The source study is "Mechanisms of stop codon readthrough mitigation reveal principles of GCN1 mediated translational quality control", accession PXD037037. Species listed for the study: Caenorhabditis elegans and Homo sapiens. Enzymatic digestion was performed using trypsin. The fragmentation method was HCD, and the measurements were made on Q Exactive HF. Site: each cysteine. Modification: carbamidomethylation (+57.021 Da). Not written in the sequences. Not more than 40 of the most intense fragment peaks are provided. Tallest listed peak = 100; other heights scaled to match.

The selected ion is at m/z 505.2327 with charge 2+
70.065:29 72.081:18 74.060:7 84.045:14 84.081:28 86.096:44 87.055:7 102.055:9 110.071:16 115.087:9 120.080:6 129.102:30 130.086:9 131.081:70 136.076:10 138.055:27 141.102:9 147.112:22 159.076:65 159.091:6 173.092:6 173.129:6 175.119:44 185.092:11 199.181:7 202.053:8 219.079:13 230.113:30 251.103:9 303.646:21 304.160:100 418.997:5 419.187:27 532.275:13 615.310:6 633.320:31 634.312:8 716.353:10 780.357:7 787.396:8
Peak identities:
immonium T	74.060
immonium E-H2O	84.045
immonium L/I	86.096
immonium E	102.055
a2	131.081
b2	159.076
y1	175.119
internal-AM[Oxidation]	219.079
b3	230.113
y2	304.160
y3	419.187
y4	532.275
y5-H2O	615.310
y5	633.320
y6-CH4SO	716.353
y6	780.357
y7-CH4SO	787.396
Top hit: SAAM[Oxidation]TLN[Deamidated]ER
Probability correct: 0.99
Could also be: none found
Modified residues: oxidation on M4 and deamidation on N7
Elemental formula: C39H68N12O17S
Species: Homo sapiens